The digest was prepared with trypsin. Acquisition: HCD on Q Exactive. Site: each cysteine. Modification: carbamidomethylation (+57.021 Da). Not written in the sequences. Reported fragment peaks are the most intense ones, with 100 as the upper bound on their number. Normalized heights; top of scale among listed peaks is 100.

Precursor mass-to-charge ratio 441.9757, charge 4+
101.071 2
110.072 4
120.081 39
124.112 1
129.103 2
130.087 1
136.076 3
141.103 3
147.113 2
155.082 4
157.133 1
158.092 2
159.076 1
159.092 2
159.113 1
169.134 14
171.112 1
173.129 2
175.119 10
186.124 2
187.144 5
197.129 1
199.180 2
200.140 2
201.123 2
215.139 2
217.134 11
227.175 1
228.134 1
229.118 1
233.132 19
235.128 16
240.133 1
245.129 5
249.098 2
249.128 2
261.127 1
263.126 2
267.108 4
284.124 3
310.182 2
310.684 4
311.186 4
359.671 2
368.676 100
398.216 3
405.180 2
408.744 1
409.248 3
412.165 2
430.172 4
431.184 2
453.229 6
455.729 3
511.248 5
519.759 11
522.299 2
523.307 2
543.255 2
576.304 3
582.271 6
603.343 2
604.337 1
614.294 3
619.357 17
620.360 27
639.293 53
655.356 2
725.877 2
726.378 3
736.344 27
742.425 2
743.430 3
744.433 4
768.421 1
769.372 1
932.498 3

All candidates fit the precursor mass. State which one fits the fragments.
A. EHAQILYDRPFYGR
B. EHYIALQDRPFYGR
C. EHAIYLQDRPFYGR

B; EHYIALQDRPFYGR. Compare the matched b and y ions: 4 for A, 9 for B and 7 for C.

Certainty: 0.99
Peak identities: 175.119 = y1; 398.216 = y6++; 455.729 = y7++; 519.759 = y8++; 576.304 = y9++; 267.108 = b2; 430.172 = b3; 543.255 = b4; 614.294 = b5; 158.092 = y1-NH3; 511.248 = y8-NH3++; 249.098 = b2-H2O; 412.165 = b3-H2O; 263.126 = b4-H2O++; 101.071 = Imm-Q; 110.072 = Imm-H; 120.081 = Imm-F; 136.076 = Imm-Y